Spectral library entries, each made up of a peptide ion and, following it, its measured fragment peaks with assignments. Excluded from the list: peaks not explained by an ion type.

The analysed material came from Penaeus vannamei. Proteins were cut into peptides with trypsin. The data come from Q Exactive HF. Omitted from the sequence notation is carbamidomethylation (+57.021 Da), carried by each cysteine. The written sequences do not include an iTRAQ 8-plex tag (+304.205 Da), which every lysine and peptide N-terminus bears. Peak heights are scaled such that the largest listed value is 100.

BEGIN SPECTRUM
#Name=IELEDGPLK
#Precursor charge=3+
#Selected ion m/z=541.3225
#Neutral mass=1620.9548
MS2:
mz[102.055]=19 immonium E
mz[270.108]=4 int. DGP
mz[305.209]=27 cleaved tag
mz[331.229]=21 y3^2
mz[359.738]=5 y4^2
mz[390.298]=5 a1
mz[418.294]=46 b1
mz[451.315]=100 y1
mz[519.340]=5 a2
mz[547.337]=50 b2
mz[564.400]=23 y2
mz[632.426]=3 a3
mz[660.423]=18 b3
mz[661.450]=16 y3
mz[718.469]=7 y4
mz[789.464]=11 b4
mz[833.497]=5 y5
mz[904.493]=6 b5
mz[961.512]=13 b6
END SPECTRUM
Est. probability: 0.99